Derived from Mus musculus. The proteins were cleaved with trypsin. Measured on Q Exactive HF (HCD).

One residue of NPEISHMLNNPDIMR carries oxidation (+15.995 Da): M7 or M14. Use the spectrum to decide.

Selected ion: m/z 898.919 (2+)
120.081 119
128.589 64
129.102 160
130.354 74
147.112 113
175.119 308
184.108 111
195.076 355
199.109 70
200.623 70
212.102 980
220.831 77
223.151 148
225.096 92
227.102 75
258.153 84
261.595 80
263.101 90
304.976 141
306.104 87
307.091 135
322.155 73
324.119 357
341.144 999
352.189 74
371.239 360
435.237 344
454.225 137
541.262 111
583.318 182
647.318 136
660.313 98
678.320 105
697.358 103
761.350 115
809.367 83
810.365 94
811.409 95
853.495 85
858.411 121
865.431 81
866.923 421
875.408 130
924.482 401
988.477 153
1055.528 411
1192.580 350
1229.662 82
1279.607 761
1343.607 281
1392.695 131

Site assignment: M14 (NPEISHMLNNPDIM(ox)R). Modification at M14 explains y3 at 435.237, y5 at 647.318 and y8 at 988.477; modification at M7 does not.

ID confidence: 0.98
Matched peaks: 341.144 b3; 212.102 b2; 866.923 parent-CH4SO^2+; 1055.528 y9-CH4SO; 924.482 y8-CH4SO; 371.239 y3-CH4SO; 324.119 b3-NH3; 195.076 b2-NH3; 1192.580 y10-CH4SO; 435.237 y3; 175.119 y1; 1343.607 y11; 583.318 y5-CH4SO; 988.477 y8; 454.225 b4; 647.318 y5; 1392.695 y12-CH4SO; 875.408 y7; 761.350 y6; 184.108 a2; 541.262 b5; 678.320 b6; 697.358 y6-CH4SO; 660.313 b6-H2O; 811.409 y7-CH4SO; 225.096 int. SH; 258.153 y2-CH4SO; 809.367 b7; 227.102 int. PE; 322.155 y2; 199.109 int. PE-CO